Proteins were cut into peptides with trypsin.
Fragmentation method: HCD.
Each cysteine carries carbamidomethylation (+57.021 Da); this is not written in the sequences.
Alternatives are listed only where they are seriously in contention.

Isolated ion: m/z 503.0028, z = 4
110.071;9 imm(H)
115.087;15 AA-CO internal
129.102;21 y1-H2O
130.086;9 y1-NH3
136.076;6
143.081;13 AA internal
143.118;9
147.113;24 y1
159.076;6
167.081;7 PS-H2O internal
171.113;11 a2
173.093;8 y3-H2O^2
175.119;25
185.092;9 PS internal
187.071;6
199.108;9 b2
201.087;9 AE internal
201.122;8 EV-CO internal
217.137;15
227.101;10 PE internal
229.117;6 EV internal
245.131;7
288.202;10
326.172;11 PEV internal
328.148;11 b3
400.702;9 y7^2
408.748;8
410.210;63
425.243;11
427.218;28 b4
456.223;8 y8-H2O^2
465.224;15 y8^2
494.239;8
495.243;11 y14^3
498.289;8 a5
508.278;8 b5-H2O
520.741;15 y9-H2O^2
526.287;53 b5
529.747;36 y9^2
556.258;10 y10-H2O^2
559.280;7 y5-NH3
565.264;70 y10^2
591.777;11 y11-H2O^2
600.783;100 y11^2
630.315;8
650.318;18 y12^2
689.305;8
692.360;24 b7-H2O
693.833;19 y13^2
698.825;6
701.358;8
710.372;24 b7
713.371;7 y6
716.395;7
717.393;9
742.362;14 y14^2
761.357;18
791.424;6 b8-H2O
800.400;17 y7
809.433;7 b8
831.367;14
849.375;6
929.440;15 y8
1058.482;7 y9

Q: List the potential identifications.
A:
  TPEVVPSVAAEESHRGSEK (prob. 98%)

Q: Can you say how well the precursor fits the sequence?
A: Calculated m/z: 503.0038; error: -2.0 ppm.

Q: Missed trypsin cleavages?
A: The sequence shows 1: after R15.

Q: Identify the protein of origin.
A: Ankyrin-2 (Ank2, Q8C8R3, Mus musculus), residues 2059 to 2077.

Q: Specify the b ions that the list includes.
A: b2, b3, b4, b5, b7 and b8.